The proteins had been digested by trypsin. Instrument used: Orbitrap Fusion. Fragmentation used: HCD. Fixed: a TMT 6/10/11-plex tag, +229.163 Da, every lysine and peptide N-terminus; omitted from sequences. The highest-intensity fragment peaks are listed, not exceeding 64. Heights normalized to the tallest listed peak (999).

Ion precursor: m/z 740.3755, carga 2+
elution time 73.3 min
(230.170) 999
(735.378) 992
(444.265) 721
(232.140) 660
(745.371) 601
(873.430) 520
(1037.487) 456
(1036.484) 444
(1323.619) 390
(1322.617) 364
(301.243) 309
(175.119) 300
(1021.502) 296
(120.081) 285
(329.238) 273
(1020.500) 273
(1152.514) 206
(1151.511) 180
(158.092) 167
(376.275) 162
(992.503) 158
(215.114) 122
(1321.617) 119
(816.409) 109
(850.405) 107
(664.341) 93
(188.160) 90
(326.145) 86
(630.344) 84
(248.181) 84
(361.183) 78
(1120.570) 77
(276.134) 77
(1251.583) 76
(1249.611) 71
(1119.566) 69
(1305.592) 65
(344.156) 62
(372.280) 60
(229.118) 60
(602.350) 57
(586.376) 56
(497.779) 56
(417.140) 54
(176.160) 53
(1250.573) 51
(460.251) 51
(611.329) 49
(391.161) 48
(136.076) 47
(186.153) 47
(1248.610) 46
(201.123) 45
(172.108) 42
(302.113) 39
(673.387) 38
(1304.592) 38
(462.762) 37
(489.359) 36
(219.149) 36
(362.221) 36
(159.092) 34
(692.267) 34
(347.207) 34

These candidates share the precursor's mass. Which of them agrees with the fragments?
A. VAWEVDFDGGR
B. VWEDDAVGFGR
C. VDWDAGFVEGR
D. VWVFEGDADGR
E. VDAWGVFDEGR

It's C: VDWDAGFVEGR. b and y ions matched to peaks: 6 for A, 6 for B, 18 for C, 5 for D and 9 for E.

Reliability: 99%
Peaks accounted for:
175.119: y1
232.140: y2
361.183: y3
460.251: y4
664.341: y6
735.378: y7
850.405: y8
1036.484: y9
1151.511: y10
329.238: b1
444.265: b2
630.344: b3
745.371: b4
816.409: b5
873.430: b6
1020.500: b7
1119.566: b8
1248.610: b9
158.092: y1-NH3
215.114: y2-NH3
344.156: y3-NH3
301.243: a1
602.350: a3
992.503: a7
201.123: int. VE-CO
229.118: int. VE
276.134: int. AGF
302.113: int. DW
391.161: int. DAGF
417.140: int. DWD
120.081: Imm-F
159.092: Imm-W
230.170: cleaved tag
1021.502: b7 isotope
1037.487: y9 isotope
1120.570: b8 isotope
1152.514: y10 isotope